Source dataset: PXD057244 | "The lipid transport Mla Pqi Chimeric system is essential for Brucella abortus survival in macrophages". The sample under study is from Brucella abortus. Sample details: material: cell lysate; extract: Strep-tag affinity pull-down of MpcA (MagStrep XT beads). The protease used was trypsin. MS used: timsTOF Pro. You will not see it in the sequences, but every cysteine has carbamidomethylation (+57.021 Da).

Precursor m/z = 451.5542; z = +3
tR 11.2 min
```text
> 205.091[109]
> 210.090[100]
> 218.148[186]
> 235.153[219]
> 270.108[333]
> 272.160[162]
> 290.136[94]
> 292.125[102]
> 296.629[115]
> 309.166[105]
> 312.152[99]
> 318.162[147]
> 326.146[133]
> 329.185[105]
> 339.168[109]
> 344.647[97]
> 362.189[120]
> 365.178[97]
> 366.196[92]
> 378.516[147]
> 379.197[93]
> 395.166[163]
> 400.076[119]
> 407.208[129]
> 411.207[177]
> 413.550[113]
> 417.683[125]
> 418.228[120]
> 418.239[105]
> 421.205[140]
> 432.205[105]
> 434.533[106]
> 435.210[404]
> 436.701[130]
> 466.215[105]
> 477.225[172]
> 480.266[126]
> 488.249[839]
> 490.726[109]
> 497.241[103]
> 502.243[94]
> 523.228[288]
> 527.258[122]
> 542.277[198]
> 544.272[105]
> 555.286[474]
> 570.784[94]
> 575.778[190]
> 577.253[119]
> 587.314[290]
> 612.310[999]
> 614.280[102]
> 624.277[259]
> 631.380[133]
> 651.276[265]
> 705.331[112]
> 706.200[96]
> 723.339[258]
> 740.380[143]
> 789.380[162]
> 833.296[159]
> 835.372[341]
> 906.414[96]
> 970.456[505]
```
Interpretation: DPGLTEQGHAEAK
Certainty: very strong, 99%
Mods: none
Formula: C56H89N17O22
Monoisotopic mass: 1351.6368 Da
Explained intensity: 38%
Bonds covered: 9 of 12
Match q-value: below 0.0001
Protein's organism: Brucella abortus
Residues the ladder does not order: D1-P2, A10-E11, A12-K13
Peaks accounted for:
218.148  y2
270.108  b3
272.160  internal GLT
329.185  y3-18
365.178  b4-18
395.166  internal GHAE
418.228  y4
435.210  y8^2
477.225  y9-17^2
542.277  y10^2
555.286  y5
570.784  y11^2
612.310  y6
723.339  b7-18
740.380  y7
970.456  y9